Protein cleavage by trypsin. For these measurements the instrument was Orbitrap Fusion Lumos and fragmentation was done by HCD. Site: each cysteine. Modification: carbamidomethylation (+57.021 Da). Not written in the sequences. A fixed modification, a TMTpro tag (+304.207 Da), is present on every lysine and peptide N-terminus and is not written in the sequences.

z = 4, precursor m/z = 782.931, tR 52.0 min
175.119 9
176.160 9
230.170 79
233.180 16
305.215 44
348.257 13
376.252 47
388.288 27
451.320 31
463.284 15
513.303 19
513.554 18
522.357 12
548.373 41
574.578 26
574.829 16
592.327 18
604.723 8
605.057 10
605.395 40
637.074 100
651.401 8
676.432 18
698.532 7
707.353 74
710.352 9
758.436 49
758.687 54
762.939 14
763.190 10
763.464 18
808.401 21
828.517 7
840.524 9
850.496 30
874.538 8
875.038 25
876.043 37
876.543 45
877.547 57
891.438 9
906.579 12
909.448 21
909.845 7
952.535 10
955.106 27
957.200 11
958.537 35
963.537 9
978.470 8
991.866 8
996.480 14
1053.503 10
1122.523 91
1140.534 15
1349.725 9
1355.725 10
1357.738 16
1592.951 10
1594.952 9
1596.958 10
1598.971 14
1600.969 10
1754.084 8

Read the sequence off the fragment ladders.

The precursor is at m/z 782.931, its charge is 4+, and its neutral mass is 3127.695 Da.

Beginning at water plus a proton (19.018), read the y ions from the C-terminus:
y1 451.320: +432.302 = K(+304.21)
y2 548.373: +97.053 = P
y3 605.395: +57.022 = G
y4 676.432: +71.037 = A
y5 763.464: +87.032 = S
y6 850.496: +87.032 = S
Gap between the last y ion and the whole peptide (MH+): 2278.21 = an unassigned stretch

b ions read from the N-terminal end; the starting point is a proton (1.007):
b1 376.252: +375.245 = A with the terminal +304.21
b2 463.284: +87.032 = S
b3 592.327: +129.043 = E
b4 707.353: +115.026 = D
b5 808.401: +101.048 = T
b6 909.448: +101.047 = T
b7 996.480: +87.032 = S
b8 1053.503: +57.023 = G

b 1053.503 plus y 850.496 differs from the neutral mass plus two protons by 1225.71 = an unassigned stretch

Sequence with mass gaps: ASEDTTSG<gap 1225.71>SSAGPK.

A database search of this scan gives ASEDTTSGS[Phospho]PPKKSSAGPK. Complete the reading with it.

1225.71 = S[Phospho]PPK[TMTpro]K[TMTpro] (calculated 1225.708)
Total: 3127.691 Da calculated, 3127.695 Da from the precursor.

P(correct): 0.99
Labelled peaks: 305.215 -> cleaved tag, 348.257 -> a1, 376.252 -> b1, 451.320 -> y1, 463.284 -> b2, 548.373 -> y2, 592.327 -> b3, 604.723 -> y9+++, 605.057 -> y9+++ isotope, 605.395 -> y3, 637.074 -> y10+++, 676.432 -> y4, 707.353 -> b4, 758.436 -> precursor-H3PO4++++, 758.687 -> precursor-H3PO4++++ isotope, 763.464 -> y5, 808.401 -> b5, 850.496 -> y6, 891.438 -> b6-H2O, 906.579 -> y9++, 909.448 -> b6, 955.106 -> y10++, 978.470 -> b7-H2O, 996.480 -> b7, 1053.503 -> b8, 1122.523 -> b9-H3PO4